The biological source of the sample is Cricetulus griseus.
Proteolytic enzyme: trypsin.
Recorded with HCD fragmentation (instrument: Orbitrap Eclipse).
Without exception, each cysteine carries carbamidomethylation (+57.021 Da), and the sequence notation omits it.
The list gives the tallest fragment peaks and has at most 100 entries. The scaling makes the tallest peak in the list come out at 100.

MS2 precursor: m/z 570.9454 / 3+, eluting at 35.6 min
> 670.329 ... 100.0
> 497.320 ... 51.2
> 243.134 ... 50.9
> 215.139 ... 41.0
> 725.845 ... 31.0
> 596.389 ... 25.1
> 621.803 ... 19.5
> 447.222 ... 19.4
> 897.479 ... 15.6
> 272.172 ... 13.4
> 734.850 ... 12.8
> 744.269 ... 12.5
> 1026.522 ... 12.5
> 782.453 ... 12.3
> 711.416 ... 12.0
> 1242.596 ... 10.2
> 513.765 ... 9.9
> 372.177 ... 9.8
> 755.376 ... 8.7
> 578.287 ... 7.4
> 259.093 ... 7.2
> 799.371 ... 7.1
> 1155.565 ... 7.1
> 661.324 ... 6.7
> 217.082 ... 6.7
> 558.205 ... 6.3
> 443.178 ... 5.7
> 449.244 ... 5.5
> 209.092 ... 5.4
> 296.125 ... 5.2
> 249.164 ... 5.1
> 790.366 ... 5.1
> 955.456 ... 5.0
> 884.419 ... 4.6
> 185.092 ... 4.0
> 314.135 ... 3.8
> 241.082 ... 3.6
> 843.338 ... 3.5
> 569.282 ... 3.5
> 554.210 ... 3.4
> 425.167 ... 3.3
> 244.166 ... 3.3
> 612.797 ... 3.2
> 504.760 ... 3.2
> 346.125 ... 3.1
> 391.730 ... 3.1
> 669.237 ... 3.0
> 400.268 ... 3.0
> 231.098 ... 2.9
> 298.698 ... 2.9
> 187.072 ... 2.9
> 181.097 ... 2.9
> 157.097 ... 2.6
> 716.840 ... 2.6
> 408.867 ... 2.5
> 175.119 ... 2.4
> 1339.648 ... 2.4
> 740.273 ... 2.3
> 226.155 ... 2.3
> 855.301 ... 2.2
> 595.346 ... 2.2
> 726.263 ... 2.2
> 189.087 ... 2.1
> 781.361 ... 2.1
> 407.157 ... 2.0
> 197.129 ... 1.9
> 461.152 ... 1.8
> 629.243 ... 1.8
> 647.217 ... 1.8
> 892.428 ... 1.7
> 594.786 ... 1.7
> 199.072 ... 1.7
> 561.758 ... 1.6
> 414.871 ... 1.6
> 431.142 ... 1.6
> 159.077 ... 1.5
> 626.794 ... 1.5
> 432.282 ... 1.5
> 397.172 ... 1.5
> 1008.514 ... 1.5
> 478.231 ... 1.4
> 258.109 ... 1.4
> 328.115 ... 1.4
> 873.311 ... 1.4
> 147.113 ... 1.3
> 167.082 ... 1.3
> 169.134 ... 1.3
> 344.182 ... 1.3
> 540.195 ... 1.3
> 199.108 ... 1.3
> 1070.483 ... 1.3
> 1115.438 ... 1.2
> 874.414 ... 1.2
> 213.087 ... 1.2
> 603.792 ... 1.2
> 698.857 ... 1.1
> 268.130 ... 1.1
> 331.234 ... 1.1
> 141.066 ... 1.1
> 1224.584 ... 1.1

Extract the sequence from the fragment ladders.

The precursor sits at m/z 570.9454 with charge 3+, so the neutral mass is 1709.814 Da.

y ions, from the C-terminus, starting at water plus a proton (19.018):
y1 175.119: +156.101 = R
y2 272.172: +97.053 = P
y3 400.268: +128.096 = K
y4 497.320: +97.052 = P
y5 596.389: +99.069 = V
y6 711.416: +115.027 = D
y7 782.453: +71.037 = A
y8 897.479: +115.026 = D
y9 1026.522: +129.043 = E
y10 1155.565: +129.043 = E
y11 1242.596: +87.031 = S
y12 1339.648: +97.052 = P
Final y -> MH+: 371.17 = a stretch of undetermined residues

The b series goes from the N-terminus, and its starting value is a proton (1.007):
b2 243.134: +242.127 = a gap that may be E + L/I, or K + N (this step gives no order)
b3 372.177: +129.043 = E
b? 1115.438: +743.261 = a stretch of undetermined residues

Combined: [242.127]EPSEEDADVPKPR. These steps give only the mass of each gap.

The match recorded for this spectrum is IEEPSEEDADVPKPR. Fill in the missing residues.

242.127 Da is IE, whose residues add up to 242.127.
Total: 1709.811 Da calculated, 1709.814 Da from the precursor.

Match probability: 99%
Fragment ions: 670.329 is y12(2+) | 497.320 is y4 | 243.134 is b2 | 215.139 is a2 | 725.845 is y13-H2O(2+) | 596.389 is y5 | 621.803 is y11(2+) | 447.222 is y12(3+) | 897.479 is y8 | 272.172 is y2 | 734.850 is y13(2+) | 1026.522 is y9 | 782.453 is y7 | 711.416 is y6 | 1242.596 is y11 | 513.765 is y9(2+) | 372.177 is b3 | 578.287 is y10(2+) | 259.093 is internal-EE | 799.371 is y14(2+) | 1155.565 is y10 | 661.324 is y12-H2O(2+) | 217.082 is internal-SE | 558.205 is internal-PSEED | 443.178 is internal-EEPS | 449.244 is y8(2+) | 296.125 is internal-EPS-H2O | 249.164 is y4(2+) | 790.366 is y14-H2O(2+) | 185.092 is internal-PS | 314.135 is internal-EPS | 241.082 is internal-EE-H2O | 569.282 is y10-H2O(2+) | 612.797 is y11-H2O(2+) | 504.760 is y9-H2O(2+) | 346.125 is internal-SEE | 391.730 is y7(2+) | 400.268 is y3 | 231.098 is internal-EE-CO | 298.698 is y5(2+) | 187.072 is internal-DA | 157.097 is internal-PS-CO | 175.119 is y1 | 1339.648 is y12 | 226.155 is internal-PK | 189.087 is internal-SE-CO | 197.129 is internal-VP | 461.152 is internal-SEED | 629.243 is internal-PSEEDA | 199.072 is internal-SE-H2O | 431.142 is internal-EDAD | 159.077 is internal-DA-CO | 1008.514 is y9-H2O | 328.115 is internal-SEE-H2O | 167.082 is internal-PS-H2O | 169.134 is internal-VP-CO | 344.182 is a3 | 1115.438 is b10 | 1224.584 is y11-H2O